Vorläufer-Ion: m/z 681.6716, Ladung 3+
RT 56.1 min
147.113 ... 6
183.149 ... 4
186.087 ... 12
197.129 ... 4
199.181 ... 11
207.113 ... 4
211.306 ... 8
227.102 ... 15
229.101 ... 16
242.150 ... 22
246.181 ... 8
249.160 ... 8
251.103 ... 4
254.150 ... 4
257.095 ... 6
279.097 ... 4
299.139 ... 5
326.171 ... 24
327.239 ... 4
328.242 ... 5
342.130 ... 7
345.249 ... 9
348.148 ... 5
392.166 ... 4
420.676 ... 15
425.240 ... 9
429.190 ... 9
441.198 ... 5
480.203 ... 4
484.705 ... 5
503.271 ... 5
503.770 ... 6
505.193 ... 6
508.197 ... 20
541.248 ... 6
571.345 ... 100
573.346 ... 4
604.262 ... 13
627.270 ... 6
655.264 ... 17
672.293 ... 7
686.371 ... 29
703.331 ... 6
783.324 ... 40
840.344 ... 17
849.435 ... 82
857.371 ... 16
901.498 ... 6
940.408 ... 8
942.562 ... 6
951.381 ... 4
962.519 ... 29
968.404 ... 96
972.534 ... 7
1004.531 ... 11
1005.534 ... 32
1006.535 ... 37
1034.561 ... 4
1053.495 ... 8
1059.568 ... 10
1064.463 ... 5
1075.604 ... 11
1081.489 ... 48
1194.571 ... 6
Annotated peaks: 147.113 y1, 246.181 y2, 345.249 y3, 571.345 y5, 686.371 y6, 849.435 y7, 962.519 y8, 1075.604 y9, 257.095 b2, 508.197 b5, 655.264 b6, 783.324 b7, 392.166 b7(2+), 840.344 b8, 420.676 b8(2+), 968.404 b9, 484.705 b9(2+), 1081.489 b10, 541.248 b10(2+), 1194.571 b11, 327.239 y3-H2O, 951.381 b9-NH3, 1064.463 b10-NH3, 229.101 a2, 480.203 a5, 627.270 a6, 940.408 a9, 1053.495 a10, 186.087 internal QG, 227.102 internal PE, 242.150 internal QL, 251.103 internal YD-CO, 279.097 internal YD, 326.171 internal PEV, 342.130 internal DPE, 425.240 internal PEVV, 441.198 internal DPEV, 505.193 internal YDPE
Possible peptides:
1. C(pyrocam)LGGHFQGQLIYDPEVVK (75%)
Observed mass: 2041.993 Da

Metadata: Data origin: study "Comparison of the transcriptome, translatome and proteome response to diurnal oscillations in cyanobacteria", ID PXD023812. The origin of the sample is Synechocystis sp. PCC 6803 substr. GT-I. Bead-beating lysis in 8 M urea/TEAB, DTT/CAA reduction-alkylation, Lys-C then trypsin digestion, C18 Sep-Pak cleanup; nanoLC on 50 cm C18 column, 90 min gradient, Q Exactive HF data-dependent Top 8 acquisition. Conditions of this sample: strain: PCC 6803 substrain GT-I; material: cells; medium: BG-11; setting: turbidostat photobioreactor, artificial day-night light regime, 7% CO2. Protein cleavage by trypsin. The fragmentation method was HCD, and the measurements were made on Q Exactive HF.